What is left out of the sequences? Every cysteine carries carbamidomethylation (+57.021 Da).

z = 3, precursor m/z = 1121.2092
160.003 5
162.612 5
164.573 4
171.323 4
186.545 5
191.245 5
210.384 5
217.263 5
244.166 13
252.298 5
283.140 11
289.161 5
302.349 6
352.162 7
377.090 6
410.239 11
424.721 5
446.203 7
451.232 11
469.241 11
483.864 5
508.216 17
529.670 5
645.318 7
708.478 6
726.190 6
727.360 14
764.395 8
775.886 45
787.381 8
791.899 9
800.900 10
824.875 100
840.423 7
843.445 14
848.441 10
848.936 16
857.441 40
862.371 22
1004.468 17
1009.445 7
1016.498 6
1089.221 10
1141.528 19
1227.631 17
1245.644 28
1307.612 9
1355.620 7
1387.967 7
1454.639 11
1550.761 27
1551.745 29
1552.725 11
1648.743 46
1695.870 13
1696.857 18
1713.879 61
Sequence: no peptide assigned

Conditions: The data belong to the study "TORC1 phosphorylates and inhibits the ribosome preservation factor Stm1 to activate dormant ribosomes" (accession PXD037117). The study covers Saccharomyces cerevisiae and Homo sapiens. Recorded for this sample: extract: phosphopeptides (Fe(III)-IMAC enrichment). Mass spectrometer: Orbitrap Fusion Lumos.